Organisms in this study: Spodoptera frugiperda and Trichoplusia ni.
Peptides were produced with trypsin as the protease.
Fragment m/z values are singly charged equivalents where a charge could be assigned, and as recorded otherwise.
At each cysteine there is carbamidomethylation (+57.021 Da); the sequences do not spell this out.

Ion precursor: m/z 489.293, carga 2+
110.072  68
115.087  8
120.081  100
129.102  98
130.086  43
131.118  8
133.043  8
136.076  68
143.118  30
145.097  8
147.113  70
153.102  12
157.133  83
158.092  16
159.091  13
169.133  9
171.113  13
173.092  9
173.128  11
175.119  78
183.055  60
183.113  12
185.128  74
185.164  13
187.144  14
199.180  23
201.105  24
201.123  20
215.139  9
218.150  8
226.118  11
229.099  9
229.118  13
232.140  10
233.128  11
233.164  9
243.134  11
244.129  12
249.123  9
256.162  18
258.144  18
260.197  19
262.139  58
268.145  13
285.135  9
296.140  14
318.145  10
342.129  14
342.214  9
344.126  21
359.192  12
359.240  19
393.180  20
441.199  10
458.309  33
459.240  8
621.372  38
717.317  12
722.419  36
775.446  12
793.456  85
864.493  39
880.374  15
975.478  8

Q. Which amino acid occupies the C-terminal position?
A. R, arginine.

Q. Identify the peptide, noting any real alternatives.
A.
1. LAATYVALR	almost certain

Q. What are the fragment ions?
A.
175.12: y1
359.24: y3
458.31: y4
621.37: y5
722.42: y6
793.46: y7
864.49: y8
185.13: b2
256.16: b3
158.09: y1-NH3
342.21: y3-NH3
775.45: y7-H2O
157.13: a2
226.12: int AAT-H2O
244.13: int AAT
136.08: imm(Y)

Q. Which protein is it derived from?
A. LOW QUALITY PROTEIN: eIF-2-alpha kinase activator GCN1 (LOC118266886, A0A9R0EI93, Spodoptera frugiperda), residues 891 to 899.

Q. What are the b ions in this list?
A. b2 and b3.

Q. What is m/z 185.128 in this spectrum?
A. The ion b2 gives the peak at m/z 185.128; it corresponds to the first 2 residues (LA), charge 1+.